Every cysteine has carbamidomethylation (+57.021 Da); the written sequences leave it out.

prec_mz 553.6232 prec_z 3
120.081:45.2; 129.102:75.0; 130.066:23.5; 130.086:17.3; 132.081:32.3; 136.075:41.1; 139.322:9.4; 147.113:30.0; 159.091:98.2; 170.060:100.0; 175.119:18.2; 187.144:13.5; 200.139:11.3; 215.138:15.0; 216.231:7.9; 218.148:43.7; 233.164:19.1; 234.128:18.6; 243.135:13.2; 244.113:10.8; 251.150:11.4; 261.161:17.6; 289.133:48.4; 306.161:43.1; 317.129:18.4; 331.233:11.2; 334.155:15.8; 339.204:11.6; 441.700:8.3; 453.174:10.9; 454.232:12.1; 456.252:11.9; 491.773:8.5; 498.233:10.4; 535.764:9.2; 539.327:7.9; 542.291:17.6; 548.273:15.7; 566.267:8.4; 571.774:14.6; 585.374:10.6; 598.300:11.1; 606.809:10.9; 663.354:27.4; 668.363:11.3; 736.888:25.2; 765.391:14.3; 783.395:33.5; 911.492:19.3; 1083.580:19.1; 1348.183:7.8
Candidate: no reliable match
Neutral mass: 1657.848 Da

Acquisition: Sample organism: Aspergillus brasiliensis CBS 101740. Shotgun proteomics compared Aspergillus brasiliensis conidia exposed to a high-fluence pulsed-light treatment (xenon lamp) with untreated conidia, to assess molecular alterations such as oxidative damage. Four biological replicates per condition, label-free. Experimental condition: strain: CBS 101740; material: conidia; treatment: pulsed light; dose: 1.24 J/cm2. Digestion of the proteins employed trypsin. Source instrument: Q Exactive HF.